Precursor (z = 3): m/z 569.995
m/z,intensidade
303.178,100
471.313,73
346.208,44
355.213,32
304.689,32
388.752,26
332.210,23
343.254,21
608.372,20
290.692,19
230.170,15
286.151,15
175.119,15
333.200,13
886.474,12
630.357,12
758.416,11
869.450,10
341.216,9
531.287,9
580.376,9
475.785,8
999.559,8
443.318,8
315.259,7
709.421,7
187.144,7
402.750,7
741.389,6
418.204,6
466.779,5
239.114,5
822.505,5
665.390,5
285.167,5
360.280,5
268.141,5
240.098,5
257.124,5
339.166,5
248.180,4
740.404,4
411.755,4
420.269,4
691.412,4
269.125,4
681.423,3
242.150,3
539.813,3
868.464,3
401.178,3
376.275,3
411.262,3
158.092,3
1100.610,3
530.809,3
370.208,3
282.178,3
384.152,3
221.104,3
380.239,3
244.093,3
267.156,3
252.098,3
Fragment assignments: 175.119 [y1 +R], 303.178 [y2 +Q], 418.204 [y3 +D], 531.287 [y4 +L], 630.357 [y5 +V], 758.416 [y6 +Q], 886.474 [y7 +Q], 999.559 [y8 +L], 1100.610 [y9 +T], 343.254 [b1 +(+229.16)-L], 471.313 [b2 +Q], 608.372 [b3 +H], 304.689 [b3^2], 709.421 [b4 +T], 355.213 [b4^2], 822.505 [b5 +L], 411.755 [b5^2], 475.785 [b6^2 +Q], 539.813 [b7^2 +Q], 158.092 [y1-NH3], 285.167 [y2-H2O], 286.151 [y2-NH3], 401.178 [y3-NH3], 740.404 [y6-H2O], 741.389 [y6-NH3], 868.464 [y7-H2O], 869.450 [y7-NH3], 691.412 [b4-H2O], 346.208 [b4-H2O^2], 402.750 [b5-H2O^2], 466.779 [b6-H2O^2], 530.809 [b7-H2O^2], 315.259 [a1], 443.318 [a2], 580.376 [a3], 681.423 [a4], 221.104 [internal-HT-H2O], 239.114 [internal-HT], 242.150 [internal-LQ], 244.093 [internal-DQ], 257.124 [internal-QQ], 341.216 [internal-QVL], 370.208 [internal-LQQ], 230.170 [whole tag]
Likeliest peptide: (+229.16)-LQHTLQQVLDQR (99%)
Formula: C71[13C]4H127N22[15N]O22; Share of listed intensity explained: 80%; Organism: Homo sapiens; Precursor neutral mass: 1706.963 Da; Order not shown by the fragments: none

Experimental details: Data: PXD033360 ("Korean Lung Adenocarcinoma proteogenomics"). Taxonomy: Homo sapiens. Sample details: material: lung tissue; clinical group: never-smoker lung adenocarcinoma without EGFR or ALK alteration; extract: tryptic peptides, high-pH reversed-phase fraction, global proteome; fraction: 13. The protease here was trypsin. MS2 spectra: HCD, acquired on Q Exactive.